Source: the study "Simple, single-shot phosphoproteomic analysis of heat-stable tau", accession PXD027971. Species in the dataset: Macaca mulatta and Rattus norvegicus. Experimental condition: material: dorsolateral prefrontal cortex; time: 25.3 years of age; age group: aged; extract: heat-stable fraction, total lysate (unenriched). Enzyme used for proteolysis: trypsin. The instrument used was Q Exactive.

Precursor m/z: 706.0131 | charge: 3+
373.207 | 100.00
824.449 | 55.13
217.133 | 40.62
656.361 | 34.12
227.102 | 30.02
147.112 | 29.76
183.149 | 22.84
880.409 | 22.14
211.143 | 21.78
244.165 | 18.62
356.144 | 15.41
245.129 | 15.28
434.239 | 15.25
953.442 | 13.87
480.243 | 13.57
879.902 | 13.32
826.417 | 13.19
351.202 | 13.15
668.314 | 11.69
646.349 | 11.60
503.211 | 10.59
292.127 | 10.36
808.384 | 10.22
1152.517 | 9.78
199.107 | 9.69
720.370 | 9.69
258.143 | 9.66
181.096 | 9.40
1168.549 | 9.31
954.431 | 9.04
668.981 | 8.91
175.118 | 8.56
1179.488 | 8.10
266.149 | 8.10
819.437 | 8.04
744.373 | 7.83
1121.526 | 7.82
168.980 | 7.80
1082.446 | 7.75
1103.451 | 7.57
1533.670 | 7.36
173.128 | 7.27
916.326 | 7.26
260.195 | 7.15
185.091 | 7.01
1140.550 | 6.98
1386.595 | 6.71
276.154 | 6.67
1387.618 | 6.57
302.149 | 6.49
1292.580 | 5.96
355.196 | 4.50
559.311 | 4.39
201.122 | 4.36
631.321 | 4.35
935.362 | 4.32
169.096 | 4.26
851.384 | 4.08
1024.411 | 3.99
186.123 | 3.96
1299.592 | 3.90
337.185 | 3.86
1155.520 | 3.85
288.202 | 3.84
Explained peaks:
* 147.112 = y1
* 169.096 = PA internal
* 183.149 = a2
* 185.091 = PS internal
* 199.107 = PE-CO internal
* 211.143 = b2
* 217.133 = PF-CO internal
* 227.102 = PE internal
* 245.129 = PF internal
* 258.143 = y2-H2O
* 266.149 = PAP internal
* 276.154 = y2
* 292.127 = FGS internal
* 302.149 = PFG internal
* 355.196 = y3-H2O
* 373.207 = y3
* 559.311 = y5
* 656.361 = y6
* 668.314 = y19+++
* 824.449 = y8
* 851.384 = y16++
* 879.902 = y17++
* 880.409 = y17++ isotope
* 953.442 = y18++
* 1155.520 = b11
* 1292.580 = b12
Sequences that fit:
1. LPFGSSC[+57.0215]TGTFHPAPSVPEK (prob. 0.99)
PTMs: carbamidomethylation on C7
Molecular formula: C95H142N24O29S
Theoretical neutral mass: 2115.0095 Da
Precursor error: +3.8 ppm
Explained intensity: 61%
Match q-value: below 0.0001
Measured neutral mass: 2115.017 Da
Stretches of unproven order: S5-F11, P13-A14, S16-V17